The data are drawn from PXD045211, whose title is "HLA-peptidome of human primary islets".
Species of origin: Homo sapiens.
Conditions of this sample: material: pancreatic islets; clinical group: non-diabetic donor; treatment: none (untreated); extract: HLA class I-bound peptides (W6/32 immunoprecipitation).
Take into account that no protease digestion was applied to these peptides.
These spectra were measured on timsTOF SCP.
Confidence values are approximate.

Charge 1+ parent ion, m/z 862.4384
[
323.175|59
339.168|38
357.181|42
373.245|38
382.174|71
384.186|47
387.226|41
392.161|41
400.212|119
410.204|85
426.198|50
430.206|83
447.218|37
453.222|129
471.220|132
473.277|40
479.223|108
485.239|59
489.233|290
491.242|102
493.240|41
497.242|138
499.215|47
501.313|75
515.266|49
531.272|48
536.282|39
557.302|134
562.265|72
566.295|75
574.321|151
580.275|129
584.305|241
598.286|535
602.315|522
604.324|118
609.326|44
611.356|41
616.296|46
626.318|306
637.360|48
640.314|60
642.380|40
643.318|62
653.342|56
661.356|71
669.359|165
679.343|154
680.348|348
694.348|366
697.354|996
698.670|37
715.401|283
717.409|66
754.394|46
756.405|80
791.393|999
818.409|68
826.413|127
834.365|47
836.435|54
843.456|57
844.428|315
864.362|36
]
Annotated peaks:
y4: 453.222
y7 +PGS: 694.348
y8 +P: 791.393
b4: 323.175
b5 +S: 410.204
b6 +S: 497.242
b7 +T: 598.286
b8 +V: 697.354
b6-H2O: 479.223
b7-H2O: 580.275
b8-H2O: 679.343
a8: 669.359
parent-H2O: 844.428
int(PPGS): 339.168
int(PPGSS): 426.198
Possible sequences:
#1 APPGSSTVF, near certain
Chemical formula: C39H59N9O13
Backbone bonds with an ion: 7 of 8
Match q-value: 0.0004
From protein: Dolichyl-diphosphooligosaccharide--protein glycosyltransferase subunit 2 (RPN2, P04844)
Measured neutral mass: 861.431 Da
Order not fixed by the main ion series: P3-G4